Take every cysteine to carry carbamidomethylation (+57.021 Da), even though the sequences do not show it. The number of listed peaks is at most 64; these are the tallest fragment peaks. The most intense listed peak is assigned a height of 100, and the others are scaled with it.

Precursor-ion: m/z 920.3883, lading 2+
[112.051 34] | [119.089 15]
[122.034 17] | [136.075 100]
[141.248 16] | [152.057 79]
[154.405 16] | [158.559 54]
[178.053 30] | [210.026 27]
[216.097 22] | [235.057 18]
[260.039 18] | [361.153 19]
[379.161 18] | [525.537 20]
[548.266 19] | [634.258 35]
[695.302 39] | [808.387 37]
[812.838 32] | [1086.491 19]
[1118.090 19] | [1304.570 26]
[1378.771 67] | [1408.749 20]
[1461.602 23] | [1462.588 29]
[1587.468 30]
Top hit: NTYGTGCFMLM(ox)NTGEK
Conf.: good
Elemental formula: C76H118N20O27S3
Error: -0.9 ppm
Share of listed intensity explained: 36%
Bond coverage: 6 of 15
Source protein: Glycerol kinase (glpK, P0A6F4)
Residues: 264-279
Species: Escherichia coli
Fragment matches: 548.27 is y5+; 695.30 is y6+; 808.39 is y7+; 1086.49 is y9+; 1461.60 is y13+; 812.84 is y14++; 216.10 is b2+; 379.16 is b3+; 361.15 is b3-H2O+; 136.08 is imm. Y

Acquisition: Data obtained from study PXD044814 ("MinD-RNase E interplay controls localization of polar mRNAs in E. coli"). The sample was sourced from Escherichia coli. Sample details: strain: chi1488 (minicell-producing); material: minicells (cell poles); extract: anti-GFP pull-down of MS2-GFP-bound RNA, on-bead tryptic digest. Enzymatic digestion was performed using trypsin. Data were collected on Q Exactive Plus. The peak lists were processed by MaxQuant, which moves fragments of known charge to their 1+ m/z.